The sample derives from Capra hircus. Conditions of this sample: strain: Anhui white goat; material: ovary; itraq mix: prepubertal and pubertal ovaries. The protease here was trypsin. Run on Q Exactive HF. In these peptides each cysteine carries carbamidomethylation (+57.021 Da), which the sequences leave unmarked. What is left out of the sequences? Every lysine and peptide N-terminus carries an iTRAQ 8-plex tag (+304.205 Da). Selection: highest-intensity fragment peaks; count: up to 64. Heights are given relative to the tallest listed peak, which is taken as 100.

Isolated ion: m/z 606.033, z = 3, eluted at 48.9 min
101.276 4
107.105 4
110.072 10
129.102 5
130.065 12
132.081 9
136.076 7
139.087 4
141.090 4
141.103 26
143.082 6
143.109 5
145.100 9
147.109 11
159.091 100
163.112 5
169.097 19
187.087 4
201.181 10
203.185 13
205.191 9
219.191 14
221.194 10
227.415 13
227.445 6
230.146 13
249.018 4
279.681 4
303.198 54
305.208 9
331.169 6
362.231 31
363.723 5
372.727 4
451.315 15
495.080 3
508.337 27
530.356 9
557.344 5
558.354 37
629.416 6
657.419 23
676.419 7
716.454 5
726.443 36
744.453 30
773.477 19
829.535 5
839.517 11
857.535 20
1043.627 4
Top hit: GPVVSLWPAPGK
How sure: 99%
Close rivals: none
Mods: only the fixed ones
Chemical formula: C72[13C]14H138N20[15N]2O20
Monoisotopic mass: 1815.0868 Da
Bonds covered: 10 of 11
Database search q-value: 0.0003
Measured neutral mass: 1815.077 Da
Order not shown by the fragments: P2-V3
Peak assignments:
* 159.091 = W immonium
* 303.198 = y3++
* 558.354 = b3+
* 726.443 = b5-H2O+
* 362.231 = b1+
* 744.453 = b5+
* 508.337 = y2+
* 141.103 = int PA-CO
* 657.419 = b4+
* 857.535 = b6+
* 169.097 = int PA
* 773.477 = y5+
* 451.315 = y1+
* 839.517 = b6-H2O+
* 530.356 = a3+
* 676.419 = y4+
* 829.535 = a6+
* 716.454 = a5+